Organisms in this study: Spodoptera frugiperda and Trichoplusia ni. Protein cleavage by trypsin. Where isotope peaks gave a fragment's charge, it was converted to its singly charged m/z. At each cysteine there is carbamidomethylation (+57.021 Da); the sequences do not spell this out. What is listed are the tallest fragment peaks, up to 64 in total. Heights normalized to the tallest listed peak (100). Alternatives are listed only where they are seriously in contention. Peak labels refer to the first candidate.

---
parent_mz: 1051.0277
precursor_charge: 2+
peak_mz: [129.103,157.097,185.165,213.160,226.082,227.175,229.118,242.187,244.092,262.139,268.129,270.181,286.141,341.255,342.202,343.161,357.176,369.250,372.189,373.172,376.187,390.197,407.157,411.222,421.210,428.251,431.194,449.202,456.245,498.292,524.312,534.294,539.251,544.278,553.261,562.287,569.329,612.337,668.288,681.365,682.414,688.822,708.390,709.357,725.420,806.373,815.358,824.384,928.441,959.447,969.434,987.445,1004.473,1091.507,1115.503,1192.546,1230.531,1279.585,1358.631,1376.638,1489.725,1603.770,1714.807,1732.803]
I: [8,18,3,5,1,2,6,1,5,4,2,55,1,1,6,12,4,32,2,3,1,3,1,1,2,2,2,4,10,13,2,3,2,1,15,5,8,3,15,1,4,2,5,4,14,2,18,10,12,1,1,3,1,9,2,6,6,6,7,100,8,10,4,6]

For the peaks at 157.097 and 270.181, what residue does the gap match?
The distance between the peaks is 113.084, which fits the residue mass of leucine or isoleucine (L/I), 113.084.

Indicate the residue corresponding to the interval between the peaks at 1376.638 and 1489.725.
With a residue mass of 113.084, leucine or isoleucine (L/I) matches the gap of 113.087.

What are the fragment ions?
1376.64	y11
270.18	b2
369.25	b3
815.36	y6
157.10	b1
668.29	y5
553.26	y4
725.42	b6
498.29	b4
928.44	y7
343.16	internal VEN
1603.77	y13
456.25	internal LVEN
1091.51	y8
129.10	a1
1489.73	y12
1358.63	y11-18
1732.80	y14
229.12	internal VE
342.20	internal LVE
1192.55	y9
1279.59	y10
213.16	internal LV
244.09	internal EN
708.39	b6-17
562.29	internal PSTYL
262.14	y2
449.20	internal PSTY
1714.81	y14-18
709.36	internal PSTYLF
357.18	internal ENL
185.17	internal LV-28
373.17	y3-17
390.20	y3
612.34	b5
268.13	internal PST-18
372.19	y3-18
688.82	y11^2
539.25	internal YLFD
407.16	internal DYQ
341.26	a3
286.14	internal PST
226.08	internal EN-18
242.19	a2
376.19	internal LFD

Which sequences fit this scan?
[Carbamyl]-ILVENLPSTYLFDYQDK
Confidence: 85%
Close rivals: nothing close